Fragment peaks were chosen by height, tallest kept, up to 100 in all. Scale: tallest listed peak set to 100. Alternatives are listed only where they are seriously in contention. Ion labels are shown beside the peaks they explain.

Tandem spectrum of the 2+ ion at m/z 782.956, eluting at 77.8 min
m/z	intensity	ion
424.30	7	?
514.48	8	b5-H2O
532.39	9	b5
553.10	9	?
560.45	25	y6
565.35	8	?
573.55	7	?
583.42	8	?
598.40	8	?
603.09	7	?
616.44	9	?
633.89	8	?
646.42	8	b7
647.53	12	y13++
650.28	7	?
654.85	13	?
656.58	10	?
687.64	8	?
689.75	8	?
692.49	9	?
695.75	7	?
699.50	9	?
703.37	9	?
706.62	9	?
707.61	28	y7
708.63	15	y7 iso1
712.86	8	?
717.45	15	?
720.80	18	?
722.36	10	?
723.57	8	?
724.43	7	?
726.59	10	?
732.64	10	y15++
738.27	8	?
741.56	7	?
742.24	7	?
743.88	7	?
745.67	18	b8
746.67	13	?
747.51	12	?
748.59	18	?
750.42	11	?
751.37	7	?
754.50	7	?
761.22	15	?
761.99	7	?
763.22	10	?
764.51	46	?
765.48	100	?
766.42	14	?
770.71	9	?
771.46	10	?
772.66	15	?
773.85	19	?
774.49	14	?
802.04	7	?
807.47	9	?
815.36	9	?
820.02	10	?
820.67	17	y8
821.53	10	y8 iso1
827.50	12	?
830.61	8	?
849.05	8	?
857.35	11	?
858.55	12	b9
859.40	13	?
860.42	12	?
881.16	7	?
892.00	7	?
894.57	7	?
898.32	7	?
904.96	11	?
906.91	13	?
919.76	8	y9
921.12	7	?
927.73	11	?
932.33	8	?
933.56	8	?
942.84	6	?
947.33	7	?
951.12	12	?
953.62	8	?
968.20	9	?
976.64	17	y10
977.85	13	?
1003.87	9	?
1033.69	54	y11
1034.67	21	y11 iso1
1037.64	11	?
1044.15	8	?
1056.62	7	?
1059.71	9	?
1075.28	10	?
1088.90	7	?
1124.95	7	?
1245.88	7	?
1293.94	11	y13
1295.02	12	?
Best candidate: TGIFLGGVLFGTVGVK (0.99)
Chemical formula: C75H121N17O19
Calculated monoisotopic mass: 1563.9025 Da
Bond coverage: 8 of 15
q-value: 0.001
Precursor neutral mass: 1563.897 Da
Order taken from the database: G2-I3, F4-L5, G11-K16

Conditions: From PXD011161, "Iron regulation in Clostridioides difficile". The sample was taken from Clostridioides difficile 050-P50-2011. The study examines how Clostridioides difficile adapts to iron limitation and what role the ferric uptake regulator Fur plays, using transcriptomics, proteomics and metabolomics. Wild type and a fur mutant were grown in minimal medium with low (0.2 µM) or high (15 µM) iron and harvested in exponential phase. Recorded for this sample: material: cells (cytoplasmic proteome); genotype: wild type; treatment: low iron; dose: 0.2 µM iron; time: exponential growth phase; medium: Clostridium difficile minimal medium (CDMM). Proteins were cut into peptides with trypsin. Spectra were acquired by CID fragmentation; the instrument was LTQ Orbitrap Elite. The fragment scans are low resolution (about ±0.5 m/z).